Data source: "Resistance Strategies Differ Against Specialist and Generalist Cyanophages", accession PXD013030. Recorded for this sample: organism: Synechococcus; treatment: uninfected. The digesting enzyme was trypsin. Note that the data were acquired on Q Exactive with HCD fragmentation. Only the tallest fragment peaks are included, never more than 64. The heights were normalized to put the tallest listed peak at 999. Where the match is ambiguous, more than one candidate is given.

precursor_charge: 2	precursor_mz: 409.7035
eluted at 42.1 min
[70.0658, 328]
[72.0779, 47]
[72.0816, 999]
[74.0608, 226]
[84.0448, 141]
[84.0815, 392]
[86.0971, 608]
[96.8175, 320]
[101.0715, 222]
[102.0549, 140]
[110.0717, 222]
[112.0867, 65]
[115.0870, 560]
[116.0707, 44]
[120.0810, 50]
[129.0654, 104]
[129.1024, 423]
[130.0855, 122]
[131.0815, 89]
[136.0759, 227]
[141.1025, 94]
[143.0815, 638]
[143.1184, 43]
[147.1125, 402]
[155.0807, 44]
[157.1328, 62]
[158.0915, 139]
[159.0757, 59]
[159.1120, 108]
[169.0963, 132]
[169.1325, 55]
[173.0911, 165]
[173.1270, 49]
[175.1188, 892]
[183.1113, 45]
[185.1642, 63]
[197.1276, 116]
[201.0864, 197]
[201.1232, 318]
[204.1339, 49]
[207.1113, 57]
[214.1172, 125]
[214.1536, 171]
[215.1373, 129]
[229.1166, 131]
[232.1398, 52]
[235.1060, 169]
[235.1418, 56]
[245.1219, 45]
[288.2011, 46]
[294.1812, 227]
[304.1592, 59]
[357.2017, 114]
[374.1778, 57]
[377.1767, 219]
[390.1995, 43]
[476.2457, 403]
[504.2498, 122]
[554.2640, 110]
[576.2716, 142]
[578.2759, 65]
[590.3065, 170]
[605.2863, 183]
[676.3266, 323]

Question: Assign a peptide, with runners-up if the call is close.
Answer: AAAEVSDR 99%

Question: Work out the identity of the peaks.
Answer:
imm V 72.0816
y1 175.1188
b2 143.0815
a2 115.0870
y4 476.2457
y6 676.3266
y3 377.1767
y5 605.2863
imm E-H2O 84.0448
imm E 102.0549
y1-NH3 158.0915
b3 214.1172
imm R-NH3 112.0867